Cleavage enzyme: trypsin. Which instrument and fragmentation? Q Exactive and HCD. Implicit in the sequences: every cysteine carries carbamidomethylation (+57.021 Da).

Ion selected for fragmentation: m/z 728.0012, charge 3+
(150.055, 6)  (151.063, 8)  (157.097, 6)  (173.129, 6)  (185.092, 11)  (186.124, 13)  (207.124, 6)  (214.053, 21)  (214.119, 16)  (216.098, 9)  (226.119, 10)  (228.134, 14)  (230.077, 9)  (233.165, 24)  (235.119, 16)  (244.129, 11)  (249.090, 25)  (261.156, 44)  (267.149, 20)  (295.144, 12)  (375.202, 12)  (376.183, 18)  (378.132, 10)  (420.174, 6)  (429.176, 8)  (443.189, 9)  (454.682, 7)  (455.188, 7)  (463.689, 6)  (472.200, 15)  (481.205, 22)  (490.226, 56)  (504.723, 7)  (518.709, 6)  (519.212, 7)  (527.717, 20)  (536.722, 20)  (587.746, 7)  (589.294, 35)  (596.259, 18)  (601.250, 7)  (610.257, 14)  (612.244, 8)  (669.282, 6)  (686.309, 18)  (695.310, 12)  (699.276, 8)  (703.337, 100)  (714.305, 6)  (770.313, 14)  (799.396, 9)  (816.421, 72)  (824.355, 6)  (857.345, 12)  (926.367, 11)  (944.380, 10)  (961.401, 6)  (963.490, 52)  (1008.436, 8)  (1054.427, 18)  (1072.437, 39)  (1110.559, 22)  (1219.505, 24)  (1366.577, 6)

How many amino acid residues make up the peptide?
Length: 19 residues.

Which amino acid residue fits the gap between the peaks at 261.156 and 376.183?
Measured gap 115.027 versus residue mass 115.027: a match to aspartate (D).

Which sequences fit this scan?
{"TM(ox)EPHSASSQFFINVNDNK": "confident"}

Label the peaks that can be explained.
y6 (703.34), y7 (816.42), y4 (490.23), y8 (963.49), y2 (261.16), b10 (1072.44), y5 (589.29), b2 (249.09), b11 (1219.51), y9 (1110.56), int(FF-CO) (267.15), b10++ (536.72), b10-H2O++ (527.72), y3 (376.18), y6-NH3 (686.31), b10-H2O (1054.43), int(PH) (235.12), int(NV) (214.12), int(IN) (228.13), b11++ (610.26), b7 (770.31), int(NV-CO) (186.12), int(FF) (295.14), int(FIN) (375.20), b8 (857.35), b9-H2O (926.37), y2-NH3 (244.13), b2-CH4SO (185.09), b3 (378.13), b9 (944.38), int(SQ) (216.10), y7-NH3 (799.40), int(ND) (230.08), int(NVND) (443.19), b10-CH4SO (1008.44), b8++ (429.18), b5 (612.24), b6 (699.28), b11-H2O++ (601.25), int(PH-CO) (207.12), b12 (1366.58), b9-H2O++ (463.69), b8-H2O++ (420.17)